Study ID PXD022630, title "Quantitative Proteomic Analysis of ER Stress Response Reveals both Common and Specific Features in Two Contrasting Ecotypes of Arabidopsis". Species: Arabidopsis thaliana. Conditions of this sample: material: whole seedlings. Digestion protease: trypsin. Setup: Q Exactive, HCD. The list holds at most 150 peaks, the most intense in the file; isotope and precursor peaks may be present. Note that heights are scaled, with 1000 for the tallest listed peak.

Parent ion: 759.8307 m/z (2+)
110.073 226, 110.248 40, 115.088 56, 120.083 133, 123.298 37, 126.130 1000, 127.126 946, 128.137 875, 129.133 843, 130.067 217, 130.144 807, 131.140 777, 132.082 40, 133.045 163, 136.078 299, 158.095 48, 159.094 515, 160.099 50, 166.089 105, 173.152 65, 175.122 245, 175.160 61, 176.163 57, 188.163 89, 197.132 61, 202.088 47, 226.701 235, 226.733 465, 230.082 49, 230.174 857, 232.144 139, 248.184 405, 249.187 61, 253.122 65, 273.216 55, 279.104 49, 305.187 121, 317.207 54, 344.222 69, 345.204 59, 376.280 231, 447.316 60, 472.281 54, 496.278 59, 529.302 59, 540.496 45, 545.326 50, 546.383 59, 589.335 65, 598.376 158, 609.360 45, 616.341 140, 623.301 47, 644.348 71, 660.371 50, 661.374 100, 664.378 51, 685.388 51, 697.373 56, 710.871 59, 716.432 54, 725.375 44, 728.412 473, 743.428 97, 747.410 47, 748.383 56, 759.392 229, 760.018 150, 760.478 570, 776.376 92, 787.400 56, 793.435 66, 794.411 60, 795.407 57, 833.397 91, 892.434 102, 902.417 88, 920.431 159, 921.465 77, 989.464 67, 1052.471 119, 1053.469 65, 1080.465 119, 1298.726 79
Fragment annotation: 126.130 reporter ion | 127.126 reporter ion | 128.137 reporter ion | 230.174 whole tag | 129.133 reporter ion | 130.144 reporter ion | 131.140 reporter ion | 159.094 imm(W) | 133.045 imm(C(cam)) | 920.431 b7 | 616.341 b4 | 120.083 imm(F) | 1052.471 a8 | 1080.465 b8 | 166.089 y1 | 892.434 a7 | 776.376 b5 | 833.397 b6 | 902.417 b7-H2O | 344.222 b1 | 253.122 y2 | 1053.469 a8 M+1 | 529.302 b3 | 748.383 a5 | 472.281 b2 | 160.099 imm(W) M+1
Candidate: [TMT6plex]-NQGSC[Carbamidomethyl]GSC[Carbamidomethyl]WSF
Conf.: 0.99
Runners-up: none found
Modifications: a TMT 6/10/11-plex tag on the N-terminus, carbamidomethylation on C5 and carbamidomethylation on C8
Chemical formula: C60[13C]4H92N17[15N]O21S2
Theoretical neutral mass: 1517.6230 Da
Precursor error: +15.7 ppm
Explained intensity: 56%
Backbone bonds with an ion: 10 of 10
Precursor neutral mass: 1517.647 Da
Order not fixed by the main ion series: none